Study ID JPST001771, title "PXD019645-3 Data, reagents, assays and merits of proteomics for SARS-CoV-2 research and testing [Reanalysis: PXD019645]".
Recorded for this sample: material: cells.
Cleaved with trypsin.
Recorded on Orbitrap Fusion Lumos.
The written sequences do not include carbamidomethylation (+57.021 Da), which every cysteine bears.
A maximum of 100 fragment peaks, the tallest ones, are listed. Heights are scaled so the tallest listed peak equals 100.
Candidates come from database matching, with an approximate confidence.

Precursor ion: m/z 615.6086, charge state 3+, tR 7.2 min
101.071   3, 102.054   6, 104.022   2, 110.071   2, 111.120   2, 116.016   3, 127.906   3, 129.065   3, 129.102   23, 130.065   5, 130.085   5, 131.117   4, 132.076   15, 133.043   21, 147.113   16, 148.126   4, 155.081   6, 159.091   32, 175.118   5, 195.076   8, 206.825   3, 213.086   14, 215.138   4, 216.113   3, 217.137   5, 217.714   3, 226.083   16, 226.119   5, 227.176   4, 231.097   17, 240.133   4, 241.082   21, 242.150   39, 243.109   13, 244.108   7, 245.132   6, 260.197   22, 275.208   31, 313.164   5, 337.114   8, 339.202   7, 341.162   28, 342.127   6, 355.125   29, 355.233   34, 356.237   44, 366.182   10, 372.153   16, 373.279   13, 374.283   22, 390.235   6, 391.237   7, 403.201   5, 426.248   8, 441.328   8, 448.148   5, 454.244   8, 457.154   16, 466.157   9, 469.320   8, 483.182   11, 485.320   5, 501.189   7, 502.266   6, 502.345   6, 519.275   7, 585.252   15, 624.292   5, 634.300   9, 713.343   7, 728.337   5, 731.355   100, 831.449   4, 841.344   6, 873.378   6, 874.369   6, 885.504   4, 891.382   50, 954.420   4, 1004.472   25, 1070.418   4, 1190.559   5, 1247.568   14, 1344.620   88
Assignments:
m/z 147.113: y(1)
m/z 275.208: y(2)
m/z 390.235: y(3)
m/z 519.275: y(4)
m/z 634.300: y(5)
m/z 731.355: y(6)
m/z 366.182: y(6)++
m/z 891.382: y(7)
m/z 1004.472: y(8)
m/z 1190.559: y(9)
m/z 1247.568: y(10)
m/z 624.292: y(10)++
m/z 1344.620: y(11)
m/z 501.189: b(4)
m/z 841.344: b(7)
m/z 954.420: b(8)
m/z 129.102: y(1)-H2O
m/z 130.085: y(1)-NH3
m/z 713.343: y(6)-H2O
m/z 873.378: y(7)-H2O
m/z 874.369: y(7)-NH3
m/z 728.337: y(12)-NH3++
m/z 241.082: b(2)-H2O
m/z 355.125: b(3)-H2O
m/z 483.182: b(4)-H2O
m/z 102.054: a(1)
m/z 231.097: a(2)
m/z 155.081: int. PG
m/z 213.086: int. PD
m/z 216.113: int. GW-CO
m/z 226.119: int. QP
m/z 243.109: int. NQ
m/z 244.108: int. GW
m/z 341.162: int. PGW
m/z 342.127: int. PDE
m/z 372.153: int. ENQ
m/z 454.244: int. PGWL
m/z 457.154: int. PDED
m/z 585.252: int. PDEDK
m/z 101.071: immonium Q
m/z 133.043: immonium C(cam)
m/z 159.091: immonium W
Assignment: EENQPGWLCPDEDKK
ID confidence: near certain, 99%
Chemical formula: C78H117N21O29S
Cleavages seen: 11 of 14
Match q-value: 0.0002
Measured neutral mass: 1843.804 Da